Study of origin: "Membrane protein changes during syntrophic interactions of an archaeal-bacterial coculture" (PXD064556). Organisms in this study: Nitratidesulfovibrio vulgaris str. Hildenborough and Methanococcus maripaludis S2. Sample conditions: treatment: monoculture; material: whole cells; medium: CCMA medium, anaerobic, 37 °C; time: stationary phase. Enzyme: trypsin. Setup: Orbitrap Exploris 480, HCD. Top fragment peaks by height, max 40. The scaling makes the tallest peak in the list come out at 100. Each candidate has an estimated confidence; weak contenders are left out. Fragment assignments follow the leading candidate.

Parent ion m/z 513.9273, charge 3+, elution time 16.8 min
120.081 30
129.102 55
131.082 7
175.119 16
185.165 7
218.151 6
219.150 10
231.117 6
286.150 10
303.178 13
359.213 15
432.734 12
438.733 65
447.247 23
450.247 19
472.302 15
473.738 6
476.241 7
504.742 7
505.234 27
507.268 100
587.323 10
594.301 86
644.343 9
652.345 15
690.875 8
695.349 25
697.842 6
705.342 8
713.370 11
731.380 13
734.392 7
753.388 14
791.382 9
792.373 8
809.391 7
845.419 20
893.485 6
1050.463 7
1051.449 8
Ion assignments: 120.081 Imm-F, 175.119 y1, 231.117 int(MV), 286.150 y2-NH3, 303.178 y2, 359.213 b3, 450.247 y3, 473.738 b9++, 507.268 y4, 587.323 b5, 594.301 y5, 644.343 b6, 695.349 y6, 713.370 b7-H2O, 731.380 b7, 791.382 y7-H2O, 809.391 y7, 845.419 b8, 1050.463 y10-H2O, 1051.449 y10-NH3
Possible peptides:
#1 KMVIDGSNTSGFQR | 99%
Formula: C64H106N20O22S
Monoisotopic mass: 1538.7511 Da
Mass error: +5.8 ppm
Share of listed intensity explained: 57%
Bonds covered: 10 of 13
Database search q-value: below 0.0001
From protein: Glutamyl-tRNA(Gln) amidotransferase subunit E (gatE, Q6LXT2)
Location: 121-134
Taxon: Methanococcus maripaludis
Observed mass: 1538.760 Da
Residues whose order the peaks leave open: K1-V3, I4-D5